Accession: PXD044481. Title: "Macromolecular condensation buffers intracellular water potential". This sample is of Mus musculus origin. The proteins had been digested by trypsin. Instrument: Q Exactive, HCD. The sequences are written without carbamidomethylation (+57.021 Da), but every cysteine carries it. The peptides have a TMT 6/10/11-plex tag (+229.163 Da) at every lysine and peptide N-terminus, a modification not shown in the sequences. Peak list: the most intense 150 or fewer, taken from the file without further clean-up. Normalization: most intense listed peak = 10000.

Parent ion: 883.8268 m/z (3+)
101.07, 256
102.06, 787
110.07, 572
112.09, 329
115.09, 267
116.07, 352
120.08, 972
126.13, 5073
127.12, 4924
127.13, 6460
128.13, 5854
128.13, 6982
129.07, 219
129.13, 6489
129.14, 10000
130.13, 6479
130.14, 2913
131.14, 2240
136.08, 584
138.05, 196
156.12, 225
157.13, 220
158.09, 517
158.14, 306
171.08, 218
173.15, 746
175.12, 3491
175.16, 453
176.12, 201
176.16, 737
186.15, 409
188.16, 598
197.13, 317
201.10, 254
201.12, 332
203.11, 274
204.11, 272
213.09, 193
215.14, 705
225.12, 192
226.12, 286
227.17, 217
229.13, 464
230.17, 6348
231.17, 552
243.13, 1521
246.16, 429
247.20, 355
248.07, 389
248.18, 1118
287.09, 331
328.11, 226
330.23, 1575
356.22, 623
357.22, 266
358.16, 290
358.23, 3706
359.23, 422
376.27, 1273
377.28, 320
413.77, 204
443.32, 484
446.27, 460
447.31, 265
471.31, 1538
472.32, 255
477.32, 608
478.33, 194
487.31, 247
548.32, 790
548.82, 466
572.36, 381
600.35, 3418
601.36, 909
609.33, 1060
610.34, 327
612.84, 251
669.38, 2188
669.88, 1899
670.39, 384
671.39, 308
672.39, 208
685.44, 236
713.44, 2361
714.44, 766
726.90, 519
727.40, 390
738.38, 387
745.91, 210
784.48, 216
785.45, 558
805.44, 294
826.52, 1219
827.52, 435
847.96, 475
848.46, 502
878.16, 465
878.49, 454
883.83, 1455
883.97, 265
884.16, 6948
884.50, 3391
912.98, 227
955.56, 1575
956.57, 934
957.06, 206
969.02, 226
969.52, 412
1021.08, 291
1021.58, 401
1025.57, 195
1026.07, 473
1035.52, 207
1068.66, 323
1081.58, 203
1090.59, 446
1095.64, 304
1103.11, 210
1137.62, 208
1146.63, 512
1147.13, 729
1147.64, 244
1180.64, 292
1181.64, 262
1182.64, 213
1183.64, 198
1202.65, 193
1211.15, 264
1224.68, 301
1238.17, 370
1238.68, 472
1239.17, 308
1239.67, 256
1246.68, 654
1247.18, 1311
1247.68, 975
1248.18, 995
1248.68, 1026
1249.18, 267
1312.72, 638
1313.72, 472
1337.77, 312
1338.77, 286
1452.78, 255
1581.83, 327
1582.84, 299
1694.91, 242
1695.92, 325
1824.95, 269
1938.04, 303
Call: QIEILELEDLEKEYSLAR (prob. 0.99)
Mods: only the fixed ones; Error: -3.5 ppm; Share of listed intensity explained: 76%; Bond coverage: 16 of 17; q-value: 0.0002; Precursor neutral mass: 2648.459 Da
Fragment assignments: 175.12 [y1] | 246.16 [y2] | 446.27 [y4] | 609.33 [y5] | 738.38 [y6] | 1095.64 [y7] | 548.32 [y7++] | 1224.68 [y8] | 612.84 [y8++] | 1337.77 [y9] | 669.38 [y9++] | 1452.78 [y10] | 726.90 [y10++] | 1581.83 [y11] | 1694.91 [y12] | 847.96 [y12++] | 969.02 [y14++] | 1025.57 [y15++] | 1146.63 [y17++] | 358.23 [b1] | 471.31 [b2] | 600.35 [b3] | 713.44 [b4] | 826.52 [b5] | 955.56 [b6] | 1068.66 [b7] | 1312.72 [b9] | 1021.08 [b13++] | 158.09 [y1-NH3] | 229.13 [y2-NH3] | 1081.58 [y16-NH3++] | 330.23 [a1] | 443.32 [a2] | 572.36 [a3] | 685.44 [a4] | 878.16 [prec-NH3+++] | 883.83 [prec+++] | 201.12 [int. SL] | 215.14 [int. IE-CO] | 225.12 [int. IE-H2O] | 227.17 [int. IL] | 243.13 [int. IE] | 356.22 [int. IEI] | 358.16 [int. LED] | 487.31 [int. EK] | 101.07 [imm. Q] | 102.06 [imm. E] | 112.09 [imm. R-NH3] | 136.08 [imm. Y] | 230.17 [intact tag] | 126.13 [reporter ion] | 127.12 [reporter ion] | 127.13 [reporter ion] | 128.13 [reporter ion] | 128.13 [reporter ion] | 129.13 [reporter ion] | 129.14 [reporter ion] | 130.13 [reporter ion] | 130.14 [reporter ion] | 131.14 [reporter ion] | 176.12 [y1 isotope] | 231.17 [intact tag isotope] | 357.22 [int. IEI isotope] | 359.23 [b1 isotope] | 472.32 [b2 isotope] | 548.82 [y7++ isotope] | 601.36 [b3 isotope] | 610.34 [y5 isotope] | 669.88 [y9++ isotope] | 670.39 [y9++ 2nd isotope] | 714.44 [b4 isotope] | 727.40 [y10++ isotope] | 827.52 [b5 isotope] | 848.46 [y12++ isotope] | 878.49 [prec-NH3+++ isotope] | 956.57 [b6 isotope] | 969.52 [y14++ isotope] | 1021.58 [b13++ isotope] | 1026.07 [y15++ isotope] | 1147.13 [y17++ isotope] | 1147.64 [y17++ 2nd isotope] | 1313.72 [b9 isotope] | 1338.77 [y9 isotope] | 1582.84 [y11 isotope] | 1695.92 [y12 isotope]